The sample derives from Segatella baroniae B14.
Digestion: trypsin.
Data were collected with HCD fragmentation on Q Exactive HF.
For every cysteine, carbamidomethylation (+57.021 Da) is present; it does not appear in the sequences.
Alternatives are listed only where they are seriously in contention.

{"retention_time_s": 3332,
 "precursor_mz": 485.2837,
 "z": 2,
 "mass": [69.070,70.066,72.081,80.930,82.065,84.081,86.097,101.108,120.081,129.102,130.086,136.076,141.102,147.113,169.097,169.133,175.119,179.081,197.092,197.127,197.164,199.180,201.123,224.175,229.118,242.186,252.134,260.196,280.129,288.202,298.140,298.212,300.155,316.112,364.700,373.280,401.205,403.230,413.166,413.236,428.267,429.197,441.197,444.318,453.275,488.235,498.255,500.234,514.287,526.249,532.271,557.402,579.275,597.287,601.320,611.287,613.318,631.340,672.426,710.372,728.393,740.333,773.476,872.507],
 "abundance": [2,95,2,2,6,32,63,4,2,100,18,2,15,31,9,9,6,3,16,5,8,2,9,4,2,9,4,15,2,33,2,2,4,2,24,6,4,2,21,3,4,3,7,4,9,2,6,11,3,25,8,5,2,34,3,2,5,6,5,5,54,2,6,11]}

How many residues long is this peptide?
Number of residues: 8.

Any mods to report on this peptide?
Negative.

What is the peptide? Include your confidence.
KIPVEDLR (confidence 90%)

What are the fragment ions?
175.119 (y1); 288.202 (y2); 403.230 (y3); 532.271 (y4); 631.340 (y5); 728.393 (y6); 364.700 (y6 2+); 242.186 (b2); 224.175 (b2-H2O); 101.108 (a1); 441.197 (int(PVED)); 70.066 (imm(P)); 72.081 (imm(V)); 84.081 (imm(K-NH3)); 86.097 (imm(L/I))

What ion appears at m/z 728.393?
The peak at m/z 728.393 is the ion y6, which here means the last 6 residues (PVEDLR), charge 1+.